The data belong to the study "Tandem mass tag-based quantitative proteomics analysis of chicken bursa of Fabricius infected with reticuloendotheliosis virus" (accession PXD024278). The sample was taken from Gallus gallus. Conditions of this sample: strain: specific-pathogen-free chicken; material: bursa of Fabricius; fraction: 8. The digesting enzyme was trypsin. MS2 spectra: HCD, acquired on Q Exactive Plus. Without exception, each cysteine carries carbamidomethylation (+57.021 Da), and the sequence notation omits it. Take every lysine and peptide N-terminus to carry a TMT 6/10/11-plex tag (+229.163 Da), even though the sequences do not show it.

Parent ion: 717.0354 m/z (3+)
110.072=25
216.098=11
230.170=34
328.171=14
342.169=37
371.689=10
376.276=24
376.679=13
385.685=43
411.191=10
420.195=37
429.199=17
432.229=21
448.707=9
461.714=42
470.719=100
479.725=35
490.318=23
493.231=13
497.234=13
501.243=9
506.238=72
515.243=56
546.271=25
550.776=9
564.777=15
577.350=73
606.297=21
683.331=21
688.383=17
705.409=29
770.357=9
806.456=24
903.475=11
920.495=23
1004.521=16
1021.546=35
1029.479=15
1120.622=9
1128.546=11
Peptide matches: {"SDNHSSTAVTNTQSNK": "99%"}
Modifications: only the fixed ones | Formula: C81[13C]8H147N25[15N]2O34 | Theoretical neutral mass: 2148.0813 Da | Mass error: +1.4 ppm | Explained intensity: 88% | Cleavages seen: 14 of 15 | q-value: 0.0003 | Observed mass: 2148.084 Da | Residues whose order the peaks leave open: S1-D2
Fragment ions:
110.072=25 (immonium H)
216.098=11 (int(TN))
230.170=34 (intact tag)
328.171=14 (n/a)
342.169=37 (b4(2+))
371.689=10 (n/a)
376.276=24 (y1)
376.679=13 (b5-H2O(2+))
385.685=43 (b5(2+))
411.191=10 (n/a)
420.195=37 (b6-H2O(2+))
429.199=17 (b6(2+))
432.229=21 (b2)
448.707=9 (n/a)
461.714=42 (n/a)
470.719=100 (b7-H2O(2+))
479.725=35 (b7(2+))
490.318=23 (y2)
493.231=13 (n/a)
497.234=13 (n/a)
501.243=9 (n/a)
506.238=72 (b8-H2O(2+))
515.243=56 (b8(2+))
546.271=25 (b3)
550.776=9 (n/a)
564.777=15 (b9(2+))
577.350=73 (y3)
606.297=21 (b10-H2O(2+))
683.331=21 (b4)
688.383=17 (y4-NH3)
705.409=29 (y4)
770.357=9 (b5)
806.456=24 (y5)
903.475=11 (y6-NH3)
920.495=23 (y6)
1004.521=16 (y7-NH3)
1021.546=35 (y7)
1029.479=15 (b8)
1120.622=9 (y8)
1128.546=11 (b9)